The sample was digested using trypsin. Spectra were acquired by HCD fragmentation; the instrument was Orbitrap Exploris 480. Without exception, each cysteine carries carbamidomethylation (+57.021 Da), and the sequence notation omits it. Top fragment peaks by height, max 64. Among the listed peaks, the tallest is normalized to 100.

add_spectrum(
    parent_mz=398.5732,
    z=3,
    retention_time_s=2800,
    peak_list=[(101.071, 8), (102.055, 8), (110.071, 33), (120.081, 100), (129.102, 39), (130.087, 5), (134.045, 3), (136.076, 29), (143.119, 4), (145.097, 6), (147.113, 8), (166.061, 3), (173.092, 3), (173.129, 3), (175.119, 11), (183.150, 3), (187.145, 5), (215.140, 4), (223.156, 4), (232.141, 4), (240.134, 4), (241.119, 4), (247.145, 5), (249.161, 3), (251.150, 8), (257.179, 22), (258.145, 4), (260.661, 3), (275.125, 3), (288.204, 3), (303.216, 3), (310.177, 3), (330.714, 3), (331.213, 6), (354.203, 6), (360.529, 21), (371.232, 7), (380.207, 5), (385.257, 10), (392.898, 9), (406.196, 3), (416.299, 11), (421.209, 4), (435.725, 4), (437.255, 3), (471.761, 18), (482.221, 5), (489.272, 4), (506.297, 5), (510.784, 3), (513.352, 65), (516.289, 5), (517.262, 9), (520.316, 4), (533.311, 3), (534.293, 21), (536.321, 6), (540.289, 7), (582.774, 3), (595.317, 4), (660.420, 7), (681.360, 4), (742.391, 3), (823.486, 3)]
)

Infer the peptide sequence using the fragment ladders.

In neutral form, the 3+ precursor at m/z 398.5732 has a mass of 1192.698 Da.

Start at 19.018 (water plus a proton) and follow the y series from the C-terminus:
y1 147.113: +128.095 = K
y2 303.216: +156.103 = R
y3 416.299: +113.083 = L/I
y4 513.352: +97.053 = P
y5 660.420: +147.068 = F
y6 823.486: +163.066 = Y
From the end of the y ladder to the whole peptide (MH+): 370.22 = a gap of unknown composition

For the b series, read from the N-terminus and start from a proton (1.007):
b2 258.145: +257.138 = possibly E + K, or R + T
b3 371.232: +113.087 = L/I
b4 534.293: +163.061 = Y
b5 681.360: +147.067 = F

Reading, N- to C-terminus: [257.138]LYFPLRK (unresolved stretches are given as masses). Leu and Ile weigh the same, so both are written L.

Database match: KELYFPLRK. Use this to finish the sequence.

The gap of 257.138 is KE, calculated 257.138.
Calculated mass 1192.697 Da; observed 1192.698 Da.

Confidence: very high
Ions assigned: y1 = 147.113, y2 = 303.216, y3 = 416.299, y4 = 513.352, y4²⁺ = 257.179, y5 = 660.420, y5²⁺ = 330.714, y6 = 823.486, y8²⁺ = 533.311, b2 = 258.145, b3 = 371.232, b4 = 534.293, b5 = 681.360, y1-H2O = 129.102, y1-NH3 = 130.087, b2-H2O = 240.134, b2-NH3 = 241.119, b3-NH3 = 354.203, b4-H2O = 516.289, b4-NH3 = 517.262, a4 = 506.297, p-NH3³⁺ = 392.898, internal ELY = 406.196, imm E = 102.055, imm F = 120.081, imm Y = 136.076